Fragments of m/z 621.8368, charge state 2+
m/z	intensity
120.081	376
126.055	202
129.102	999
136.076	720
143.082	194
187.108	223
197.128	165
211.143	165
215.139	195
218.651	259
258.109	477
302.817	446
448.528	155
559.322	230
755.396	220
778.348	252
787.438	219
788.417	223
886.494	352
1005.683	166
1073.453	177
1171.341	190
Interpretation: AADVVVEEIRAA (prob. 0.90)
Calculated mass: 1241.6616 Da
Mass error: -2.0 ppm
Cleavages seen: 4 of 11
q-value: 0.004
Precursor neutral mass: 1241.659 Da
Assigned peaks: [(258.109, "b3"), (559.322, "y5"), (787.438, "y7"), (143.082, "b2")]

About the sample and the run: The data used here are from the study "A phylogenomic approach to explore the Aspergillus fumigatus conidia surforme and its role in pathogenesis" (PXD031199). Experimental condition: material: conidial surface peptides (trypsin shaving); medium: potato dextrose agar. enzyme=trypsin. Acquisition was done on Q Exactive HF.